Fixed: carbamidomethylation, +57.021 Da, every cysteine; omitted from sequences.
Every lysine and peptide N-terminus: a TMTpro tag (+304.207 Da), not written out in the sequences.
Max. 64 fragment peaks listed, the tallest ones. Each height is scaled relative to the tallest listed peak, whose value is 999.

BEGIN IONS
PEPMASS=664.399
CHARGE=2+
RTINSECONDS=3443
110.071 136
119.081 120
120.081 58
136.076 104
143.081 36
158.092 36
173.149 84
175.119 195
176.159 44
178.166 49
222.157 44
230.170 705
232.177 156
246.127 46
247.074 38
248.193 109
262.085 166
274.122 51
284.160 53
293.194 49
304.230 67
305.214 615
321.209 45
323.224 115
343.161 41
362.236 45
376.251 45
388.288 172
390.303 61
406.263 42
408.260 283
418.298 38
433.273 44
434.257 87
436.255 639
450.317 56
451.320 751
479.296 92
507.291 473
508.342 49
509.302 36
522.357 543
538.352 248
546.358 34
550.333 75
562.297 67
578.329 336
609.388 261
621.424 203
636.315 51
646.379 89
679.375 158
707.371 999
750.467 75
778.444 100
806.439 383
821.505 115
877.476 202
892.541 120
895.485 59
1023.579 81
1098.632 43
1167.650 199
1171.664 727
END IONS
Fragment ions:
| m/z | ion |
|---|---|
| 707.371 | b4 |
| 451.320 | y1 |
| 436.255 | b1 |
| 305.214 | whole tag |
| 522.357 | y2 |
| 507.291 | b2 |
| 806.439 | b5 |
| 578.329 | b3 |
| 408.260 | a1 |
| 621.424 | y3 |
| 877.476 | b6 |
| 679.375 | a4 |
| 892.541 | y6 |
| 821.505 | y5 |
| 778.444 | a5 |
| 479.296 | a2 |
| 550.333 | a3 |
| 750.467 | y4 |
| 143.081 | int AA |
Putative peptide: MAAEVAK, 99%
PTMs: only the fixed ones; Formula: C46[13C]14H104N10[15N]4O16S; Calculated mass: 1326.7827 Da; Explained intensity: 55%; Cleavages seen: 6 of 6; From protein: Structural maintenance of chromosomes protein 2 (Smc2, Q8CG48); Location: 857-863; Organism: Mus musculus; Precursor neutral mass: 1326.783 Da

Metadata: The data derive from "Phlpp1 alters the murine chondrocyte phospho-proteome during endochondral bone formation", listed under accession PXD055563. The sample is from Mus musculus. Recorded for this sample: material: chondrocytes; extract: total protein (unenriched); fraction: 07. The peptides result from digestion with trypsin. Mass spectrometer used: Orbitrap Fusion Lumos.